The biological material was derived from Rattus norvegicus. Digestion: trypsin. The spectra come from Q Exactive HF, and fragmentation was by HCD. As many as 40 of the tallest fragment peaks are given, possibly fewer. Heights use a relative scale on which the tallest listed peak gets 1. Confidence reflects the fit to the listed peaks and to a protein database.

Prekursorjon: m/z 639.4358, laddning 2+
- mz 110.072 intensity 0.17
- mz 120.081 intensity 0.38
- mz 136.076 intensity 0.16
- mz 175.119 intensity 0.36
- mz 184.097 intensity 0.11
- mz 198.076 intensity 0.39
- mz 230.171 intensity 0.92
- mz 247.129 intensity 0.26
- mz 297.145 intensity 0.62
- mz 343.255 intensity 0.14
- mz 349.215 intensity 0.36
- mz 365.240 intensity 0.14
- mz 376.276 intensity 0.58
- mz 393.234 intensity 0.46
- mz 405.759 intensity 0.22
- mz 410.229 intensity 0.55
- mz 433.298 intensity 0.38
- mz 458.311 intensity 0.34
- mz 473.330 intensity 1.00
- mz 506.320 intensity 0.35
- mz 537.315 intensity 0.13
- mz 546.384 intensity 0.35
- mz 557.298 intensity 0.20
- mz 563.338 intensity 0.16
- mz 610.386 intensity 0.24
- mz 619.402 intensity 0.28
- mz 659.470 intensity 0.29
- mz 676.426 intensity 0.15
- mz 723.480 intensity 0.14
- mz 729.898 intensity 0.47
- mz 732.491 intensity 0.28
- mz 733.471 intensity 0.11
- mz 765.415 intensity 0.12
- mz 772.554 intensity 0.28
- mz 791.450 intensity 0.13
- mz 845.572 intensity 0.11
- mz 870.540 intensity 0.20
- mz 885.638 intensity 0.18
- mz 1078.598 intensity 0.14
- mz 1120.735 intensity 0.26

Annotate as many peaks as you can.
376.28 → y1
433.30 → y2
546.38 → y3
659.47 → y4
772.55 → y5
885.64 → y6
393.23 → b1
506.32 → b2
619.40 → b3
732.49 → b4
845.57 → b5
365.24 → a1
136.08 → imm. Y
230.17 → whole tag

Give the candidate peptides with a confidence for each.
#1 (+229.16)-YILLLGK(+229.16) (prob. 99%)

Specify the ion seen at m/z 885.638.
The ion observed at m/z 885.638 is y6. It represents the last 6 residues (ILLLGK), charge 1+.

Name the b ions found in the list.
b1, b2, b3, b4 and b5.

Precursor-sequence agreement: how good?
Expected m/z 639.4335; deviation +3.6 ppm.

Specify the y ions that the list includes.
y1, y2, y3, y4, y5 and y6.